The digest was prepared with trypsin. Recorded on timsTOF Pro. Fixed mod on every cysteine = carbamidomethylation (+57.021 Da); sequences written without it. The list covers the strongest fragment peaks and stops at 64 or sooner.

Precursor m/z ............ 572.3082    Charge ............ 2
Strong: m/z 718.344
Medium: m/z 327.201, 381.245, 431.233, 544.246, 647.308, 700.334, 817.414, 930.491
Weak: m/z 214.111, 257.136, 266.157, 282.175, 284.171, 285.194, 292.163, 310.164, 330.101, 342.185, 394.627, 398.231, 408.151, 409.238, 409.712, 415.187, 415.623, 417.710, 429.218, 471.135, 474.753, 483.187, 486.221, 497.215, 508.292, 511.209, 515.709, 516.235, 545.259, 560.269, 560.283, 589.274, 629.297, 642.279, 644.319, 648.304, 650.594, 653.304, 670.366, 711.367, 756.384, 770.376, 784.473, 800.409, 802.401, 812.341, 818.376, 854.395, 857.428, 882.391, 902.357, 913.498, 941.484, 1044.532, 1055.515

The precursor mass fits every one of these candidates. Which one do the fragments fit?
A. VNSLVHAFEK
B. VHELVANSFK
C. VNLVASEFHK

VNLVASEFHK, candidate C. b and y ions matched to peaks: 2 for A, 1 for B and 9 for C.

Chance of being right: 0.99
Annotated peaks: y2-H2O 266.157 | y2 284.171 | b3 327.201 | b4-NH3 409.238 | y3 431.233 | y4 560.283 | y5-H2O 629.297 | y5 647.308 | y6-H2O 700.334 | y6 718.344 | y7-NH3 800.409 | y7 817.414 | y8 930.491 | y9 1044.532